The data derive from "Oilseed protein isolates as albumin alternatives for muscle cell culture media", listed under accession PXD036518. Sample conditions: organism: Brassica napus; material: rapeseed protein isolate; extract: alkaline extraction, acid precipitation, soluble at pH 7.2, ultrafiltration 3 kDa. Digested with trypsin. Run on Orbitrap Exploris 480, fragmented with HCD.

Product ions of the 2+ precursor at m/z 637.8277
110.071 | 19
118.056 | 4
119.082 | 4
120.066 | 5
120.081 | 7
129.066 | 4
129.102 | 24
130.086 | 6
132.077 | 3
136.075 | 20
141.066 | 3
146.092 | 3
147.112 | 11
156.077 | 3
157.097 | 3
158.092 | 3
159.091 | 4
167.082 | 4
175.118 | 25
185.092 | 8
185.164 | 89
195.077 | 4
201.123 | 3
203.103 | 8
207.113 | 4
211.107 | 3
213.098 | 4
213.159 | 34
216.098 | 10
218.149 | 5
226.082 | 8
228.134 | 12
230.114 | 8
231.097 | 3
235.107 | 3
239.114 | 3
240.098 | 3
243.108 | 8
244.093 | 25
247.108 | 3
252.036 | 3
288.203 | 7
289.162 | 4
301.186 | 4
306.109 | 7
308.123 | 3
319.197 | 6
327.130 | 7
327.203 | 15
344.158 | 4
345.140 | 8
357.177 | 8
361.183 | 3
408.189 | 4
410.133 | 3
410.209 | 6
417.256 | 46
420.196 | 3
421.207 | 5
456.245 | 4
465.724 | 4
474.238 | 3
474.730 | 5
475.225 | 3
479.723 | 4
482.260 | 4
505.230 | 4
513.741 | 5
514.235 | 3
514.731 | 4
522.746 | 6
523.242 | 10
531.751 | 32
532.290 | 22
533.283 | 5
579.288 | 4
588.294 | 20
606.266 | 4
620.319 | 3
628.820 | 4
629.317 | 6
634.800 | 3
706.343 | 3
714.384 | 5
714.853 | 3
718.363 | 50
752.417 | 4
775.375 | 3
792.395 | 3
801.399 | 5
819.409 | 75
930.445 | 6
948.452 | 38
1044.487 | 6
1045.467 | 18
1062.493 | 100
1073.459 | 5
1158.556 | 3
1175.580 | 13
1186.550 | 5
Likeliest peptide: VLNETWDGGKR - confident
Elemental formula: C55H87N17O18
Theoretical neutral mass: 1273.6415 Da
Error: -0.5 ppm
Explained intensity: 68%
Bond coverage: 7 of 10
Neutral mass: 1273.641 Da
Order not fixed by the main ion series: W6-D7, G8-K10
Assigned peaks: {"y1-NH3": 158.092, "imm W": 159.091, "y1": 175.118, "a2": 185.164, "int. ET-CO": 203.103, "b2": 213.159, "int. NE-CO": 216.098, "int. NE-H2O": 226.082, "int. LN": 228.134, "int. ET": 231.097, "int. NE": 244.093, "int. NET-H2O": 327.130, "b3": 327.203, "int. NET": 345.140, "int. LNE": 357.177, "y7^2": 410.209, "y4": 417.256, "b4": 456.245, "y8-H2O^2": 465.724, "y8^2": 474.730, "y9-H2O^2": 522.746, "y9-NH3^2": 523.242, "y9^2": 531.751, "y10-H2O^2": 579.288, "y10^2": 588.294, "precursor-H2O^2": 628.820, "precursor-NH3^2": 629.317, "y6": 718.363, "y7-H2O": 801.399, "y7": 819.409, "y8-H2O": 930.445, "y8": 948.452, "y9-H2O": 1044.487, "y9-NH3": 1045.467, "y9": 1062.493, "y10-NH3": 1158.556, "y10": 1175.580}